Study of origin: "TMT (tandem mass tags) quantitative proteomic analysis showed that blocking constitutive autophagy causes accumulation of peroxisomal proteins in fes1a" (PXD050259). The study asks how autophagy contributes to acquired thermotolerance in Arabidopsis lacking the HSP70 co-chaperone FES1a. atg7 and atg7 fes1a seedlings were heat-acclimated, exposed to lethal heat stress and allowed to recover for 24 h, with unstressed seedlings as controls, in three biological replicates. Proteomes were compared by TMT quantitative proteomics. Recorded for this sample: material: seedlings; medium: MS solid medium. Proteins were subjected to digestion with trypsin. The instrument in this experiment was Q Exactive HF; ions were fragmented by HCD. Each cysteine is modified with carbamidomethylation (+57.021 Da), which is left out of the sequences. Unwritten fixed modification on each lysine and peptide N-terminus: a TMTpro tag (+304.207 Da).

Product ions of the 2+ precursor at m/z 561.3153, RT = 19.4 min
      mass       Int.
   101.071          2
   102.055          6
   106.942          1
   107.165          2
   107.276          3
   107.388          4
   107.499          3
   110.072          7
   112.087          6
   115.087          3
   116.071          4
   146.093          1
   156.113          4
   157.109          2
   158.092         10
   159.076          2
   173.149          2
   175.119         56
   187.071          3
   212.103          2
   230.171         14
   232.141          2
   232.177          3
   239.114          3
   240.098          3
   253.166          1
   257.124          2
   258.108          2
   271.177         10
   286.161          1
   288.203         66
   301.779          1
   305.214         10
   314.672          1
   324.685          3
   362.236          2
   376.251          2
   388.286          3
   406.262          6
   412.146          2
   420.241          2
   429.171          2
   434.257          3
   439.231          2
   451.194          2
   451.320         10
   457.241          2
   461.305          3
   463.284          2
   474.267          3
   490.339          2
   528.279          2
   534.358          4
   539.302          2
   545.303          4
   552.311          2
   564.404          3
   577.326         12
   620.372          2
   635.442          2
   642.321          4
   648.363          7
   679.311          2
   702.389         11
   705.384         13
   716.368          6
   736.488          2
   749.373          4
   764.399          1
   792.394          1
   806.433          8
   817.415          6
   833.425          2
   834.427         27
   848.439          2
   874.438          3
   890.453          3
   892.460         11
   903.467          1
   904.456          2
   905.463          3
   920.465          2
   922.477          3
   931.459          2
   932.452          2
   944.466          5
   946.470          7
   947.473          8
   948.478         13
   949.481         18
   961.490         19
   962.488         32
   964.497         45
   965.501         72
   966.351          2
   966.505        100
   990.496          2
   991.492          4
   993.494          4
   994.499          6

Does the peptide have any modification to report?
No, none to report.

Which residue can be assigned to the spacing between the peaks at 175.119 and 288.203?
The match is leucine or isoleucine (L/I): gap 113.084, residue mass 113.084.

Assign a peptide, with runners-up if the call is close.
TGNAGEIR, probability 99%

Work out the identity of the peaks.
102.055 -> imm E; 112.087 -> imm R-NH3; 157.109 -> y1-H2O+; 158.092 -> y1-NH3+; 175.119 -> y1+; 240.098 -> int(AGE-H2O); 258.108 -> int(AGE); 271.177 -> y2-NH3+; 288.203 -> y2+; 305.214 -> cleaved tag; 406.262 -> b1+; 457.241 -> y4-NH3+; 463.284 -> b2+; 474.267 -> y4+; 528.279 -> y5-NH3+; 545.303 -> y5+; 552.311 -> precursor-H2O++; 577.326 -> b3+; 620.372 -> a4+; 642.321 -> y6-NH3+; 648.363 -> b4+; 705.384 -> b5+; 716.368 -> y7+; 806.433 -> a6+; 834.427 -> b6+

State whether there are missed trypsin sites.
No, none.